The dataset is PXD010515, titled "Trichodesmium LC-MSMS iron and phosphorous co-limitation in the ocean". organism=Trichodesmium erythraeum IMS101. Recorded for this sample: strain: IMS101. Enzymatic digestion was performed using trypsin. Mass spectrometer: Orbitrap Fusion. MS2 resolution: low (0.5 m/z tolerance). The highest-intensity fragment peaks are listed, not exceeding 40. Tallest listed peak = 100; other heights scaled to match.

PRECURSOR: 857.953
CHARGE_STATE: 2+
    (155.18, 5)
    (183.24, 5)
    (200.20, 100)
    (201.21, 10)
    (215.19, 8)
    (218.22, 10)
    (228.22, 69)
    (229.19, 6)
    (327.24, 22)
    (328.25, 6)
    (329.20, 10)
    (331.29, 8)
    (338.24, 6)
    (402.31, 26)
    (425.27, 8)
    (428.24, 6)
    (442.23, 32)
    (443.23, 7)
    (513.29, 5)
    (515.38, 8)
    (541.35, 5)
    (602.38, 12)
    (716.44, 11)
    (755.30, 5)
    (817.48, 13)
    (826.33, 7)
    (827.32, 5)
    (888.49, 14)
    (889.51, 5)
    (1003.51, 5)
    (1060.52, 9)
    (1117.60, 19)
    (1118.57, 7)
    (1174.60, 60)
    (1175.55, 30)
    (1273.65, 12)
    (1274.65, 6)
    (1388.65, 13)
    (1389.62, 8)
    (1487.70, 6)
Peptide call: NIVDVGGGDATNSIALAK
Probability correct: 99%
Modifications: none; Elemental formula: C72H123N21O27; Theoretical neutral mass: 1713.8897 Da; Bond coverage: 15 of 17; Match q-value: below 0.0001; Protein match: O-methyltransferase, family 2 (Tery_3121, Q10ZS1); Location: 199-216; Neutral mass: 1713.891 Da
Fragment ions: a2+ 200.20 | b2+ 228.22 | y13+ 1174.60 | b4+ 442.23 | y13+ 13C 1175.55 | y4+ 402.31 | b3+ 327.24 | y12+ 1117.60 | y9+ 888.49 | y15+ 1388.65 | y8+ 817.48 | y6+ 602.38 | y14+ 1273.65 | y7+ 716.44 | y2+ 218.22 | y11+ 1060.52 | y3+ 331.29 | b4-NH3+ 425.27 | y5+ 515.38 | y15+ 13C 1389.62 | y12+ 13C 1118.57 | b4+ 13C 443.23 | y14+ 13C 1274.65 | y16+ 1487.70 | b5+ 541.35 | a5+ 513.29 | y10+ 1003.51 | y9+ 13C 889.51